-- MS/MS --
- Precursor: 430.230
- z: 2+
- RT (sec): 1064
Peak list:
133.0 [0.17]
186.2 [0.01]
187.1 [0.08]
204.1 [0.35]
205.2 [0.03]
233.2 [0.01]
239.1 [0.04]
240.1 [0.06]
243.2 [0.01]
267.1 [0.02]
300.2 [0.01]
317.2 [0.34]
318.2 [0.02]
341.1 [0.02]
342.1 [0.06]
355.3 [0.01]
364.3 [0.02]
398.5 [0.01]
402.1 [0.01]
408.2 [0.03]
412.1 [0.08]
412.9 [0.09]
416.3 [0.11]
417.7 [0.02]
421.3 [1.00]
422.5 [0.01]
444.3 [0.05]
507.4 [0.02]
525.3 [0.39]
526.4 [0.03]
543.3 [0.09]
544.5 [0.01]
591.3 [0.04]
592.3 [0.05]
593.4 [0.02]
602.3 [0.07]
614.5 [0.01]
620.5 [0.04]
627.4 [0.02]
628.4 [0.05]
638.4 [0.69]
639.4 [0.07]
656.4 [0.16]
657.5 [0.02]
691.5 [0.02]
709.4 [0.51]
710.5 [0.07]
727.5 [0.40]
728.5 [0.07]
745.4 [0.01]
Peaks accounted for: y1+ (133.0), y2+ (204.1), y3+ (317.2), y4+ (416.3), y6+ (602.3), b4+ (444.3), b5+ (543.3), b6+ (656.4), b7+ (727.5), y2-NH3+ (187.1), b2-H2O+ (240.1), b5-H2O+ (525.3), b6-H2O+ (638.4), b7-H2O+ (709.4), a6+ (628.4), precursor-H2O++ (421.3), b5+ isotope (544.5), b6+ isotope (657.5), b7+ isotope (728.5)
Plausible peptides:
* EKGEVLAN, 0.99
PTMs: none | Share of listed intensity explained: 84% | Bonds covered: 5 of 7 | Source protein: Electron transfer flavoprotein subunit alpha (etfA3, Q18AQ5) | Location: 329-336 | Observed mass: 858.445 Da

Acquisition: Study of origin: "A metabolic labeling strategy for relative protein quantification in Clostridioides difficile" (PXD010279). In terms of species, the sample is from Clostridioides difficile 630. Cleaved with trypsin. Tandem mass spectra were obtained on LTQ Orbitrap Velos by means of CID fragmentation. Expect fragment mass errors of up to 0.5 m/z.